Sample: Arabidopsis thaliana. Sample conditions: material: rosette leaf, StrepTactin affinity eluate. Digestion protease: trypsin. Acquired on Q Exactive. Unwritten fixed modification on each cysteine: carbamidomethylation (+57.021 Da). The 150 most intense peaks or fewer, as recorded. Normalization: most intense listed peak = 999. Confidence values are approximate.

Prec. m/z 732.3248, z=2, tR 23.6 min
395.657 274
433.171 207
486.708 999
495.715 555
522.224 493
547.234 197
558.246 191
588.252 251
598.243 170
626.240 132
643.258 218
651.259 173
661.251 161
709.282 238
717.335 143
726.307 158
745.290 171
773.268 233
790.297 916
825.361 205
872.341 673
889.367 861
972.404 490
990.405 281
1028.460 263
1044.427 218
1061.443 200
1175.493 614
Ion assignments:
b4 433.171
b6 661.251
b7 790.297
b8 889.367
b9 990.405
b10 1061.443
b11 1175.493
y7-NH3 558.246
b6-H2O 643.258
b7-NH3 773.268
b8-CH4SO 825.361
b8-NH3 872.341
b9-H2O 972.404
b10-NH3 1044.427
First choice: M[Oxidation]VGENNEVTANVGGG
Assignment confidence: firm, 99%
Modifications: oxidation on M1
Error: -0.5 ppm
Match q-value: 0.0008
Protein match: Chaperone protein ClpC1, chloroplastic (CLPC1, Q9FI56)
Position in protein: 234-248
Neutral mass: 1462.635 Da
Order not fixed by the main ion series: M1-E4, V12-G15